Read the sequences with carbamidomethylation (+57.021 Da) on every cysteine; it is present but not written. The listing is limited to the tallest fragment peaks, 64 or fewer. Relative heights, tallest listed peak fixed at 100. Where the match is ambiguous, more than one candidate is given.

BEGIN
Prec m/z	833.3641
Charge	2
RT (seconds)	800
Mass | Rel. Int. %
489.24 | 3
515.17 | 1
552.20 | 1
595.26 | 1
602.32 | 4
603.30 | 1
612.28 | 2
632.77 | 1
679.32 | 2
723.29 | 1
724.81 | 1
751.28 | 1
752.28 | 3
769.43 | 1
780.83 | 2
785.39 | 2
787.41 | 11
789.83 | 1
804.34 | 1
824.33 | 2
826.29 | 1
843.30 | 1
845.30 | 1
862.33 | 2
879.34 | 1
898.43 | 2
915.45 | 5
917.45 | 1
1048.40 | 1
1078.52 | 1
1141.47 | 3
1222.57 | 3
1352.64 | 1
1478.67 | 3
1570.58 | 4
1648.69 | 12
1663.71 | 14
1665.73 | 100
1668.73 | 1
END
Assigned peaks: 489.24 y(4); 602.32 y(5) +L; 787.41 y(7) +GQ; 915.45 y(8) +Q; 1078.52 y(9) +Y; 1222.57 y(11) +SG; 751.28 b(7); 879.34 b(8) +Q; 898.43 y(8)-NH3; 1665.73 precursor
Likeliest peptide: EGQESGYQGQLQDAR
Estimated confidence: high, 90%
Chemical formula: C67H104N22O28
Precursor mass error: -15.2 ppm
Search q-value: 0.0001
Precursor neutral mass: 1664.714 Da

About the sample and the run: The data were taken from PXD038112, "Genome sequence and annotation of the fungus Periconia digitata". Material from Periconia digitata was analysed. Experimental condition: strain: Y3 (CNCM I-4278); material: mycelium. Digestion: trypsin. Acquisition instrument: timsTOF Pro.